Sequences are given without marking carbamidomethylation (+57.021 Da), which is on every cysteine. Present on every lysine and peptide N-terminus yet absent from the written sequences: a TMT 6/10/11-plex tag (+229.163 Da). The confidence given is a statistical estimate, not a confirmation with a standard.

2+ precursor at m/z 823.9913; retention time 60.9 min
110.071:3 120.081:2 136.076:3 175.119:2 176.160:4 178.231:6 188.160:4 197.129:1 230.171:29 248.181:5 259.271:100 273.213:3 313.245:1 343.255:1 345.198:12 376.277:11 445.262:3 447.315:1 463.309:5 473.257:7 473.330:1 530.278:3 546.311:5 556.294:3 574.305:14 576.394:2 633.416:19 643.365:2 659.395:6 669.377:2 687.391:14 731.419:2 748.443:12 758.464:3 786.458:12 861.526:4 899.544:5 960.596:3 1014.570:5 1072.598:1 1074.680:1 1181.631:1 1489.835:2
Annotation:
cleaved tag	230.171
b1	345.198
y1	376.277
a2	445.262
y2	463.309
b2	473.257
a3	546.311
b3-H2O	556.294
b3	574.305
y3	576.394
y4	633.416
a4	659.395
b4-H2O	669.377
b4	687.391
y5-NH3	731.419
y5	748.443
a5	758.464
b5	786.458
y6	861.526
b6	899.544
y7	960.596
b7	1014.570
Best match: DQTIVIN[Deamidated]GLSK, near certain, 99%
Theoretical neutral mass: 1645.9656 Da
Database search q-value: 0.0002
Protein match: Probable N-acetyl-LL-diaminopimelate aminotransferase (dapX, P16524)
Species: Bacillus subtilis
Order not fixed by the main ion series: none

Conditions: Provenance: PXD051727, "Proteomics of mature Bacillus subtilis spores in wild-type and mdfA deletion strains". The biological material was derived from Bacillus subtilis PY79. Protease for the digest: trypsin. MS/MS acquired on Orbitrap Fusion.